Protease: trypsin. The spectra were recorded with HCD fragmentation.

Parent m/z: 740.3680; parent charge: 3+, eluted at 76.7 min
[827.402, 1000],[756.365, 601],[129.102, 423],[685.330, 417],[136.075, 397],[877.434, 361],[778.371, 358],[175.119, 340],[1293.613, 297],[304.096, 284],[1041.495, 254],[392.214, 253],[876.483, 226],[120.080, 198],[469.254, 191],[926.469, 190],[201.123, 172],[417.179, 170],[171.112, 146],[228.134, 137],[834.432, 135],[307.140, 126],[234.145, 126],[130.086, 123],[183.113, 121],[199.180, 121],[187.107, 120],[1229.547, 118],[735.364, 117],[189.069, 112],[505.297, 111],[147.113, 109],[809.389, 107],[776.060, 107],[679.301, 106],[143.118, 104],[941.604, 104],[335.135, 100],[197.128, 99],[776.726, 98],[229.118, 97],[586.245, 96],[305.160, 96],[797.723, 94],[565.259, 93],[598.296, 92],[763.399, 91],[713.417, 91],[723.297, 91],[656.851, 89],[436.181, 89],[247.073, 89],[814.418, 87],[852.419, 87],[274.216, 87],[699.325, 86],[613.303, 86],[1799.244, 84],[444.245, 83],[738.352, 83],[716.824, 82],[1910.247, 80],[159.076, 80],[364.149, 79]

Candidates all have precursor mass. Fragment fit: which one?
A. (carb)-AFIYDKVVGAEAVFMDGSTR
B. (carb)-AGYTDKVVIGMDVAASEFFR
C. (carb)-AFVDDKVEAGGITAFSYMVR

The peptide is (carb)-AGYTDKVVIGMDVAASEFFR (B). Matched fragment ions of the b and y series: 1 for A, 15 for B and 1 for C.

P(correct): 99%
Interpreted peaks: 120.080 imm. F | 136.075 imm. Y | 143.118 int. IG-CO | 159.076 int. AS | 171.112 int. IG | 175.119 y1 | 189.069 int. GM | 247.073 int. MD | 304.096 int. GMD | 305.160 y2-NH3 | 307.140 a3 | 335.135 b3 | 364.149 int. SEF | 417.179 int. IGMD | 436.181 b4 | 444.245 int. TDKV | 469.254 y3 | 598.296 y4 | 679.301 b6 | 685.330 y5 | 738.352 y6-H2O | 756.365 y6 | 778.371 b7 | 809.389 y7-H2O | 827.402 y7 | 877.434 b8 | 926.469 y8 | 1041.495 y9 | 1229.547 y11 | 1293.613 b12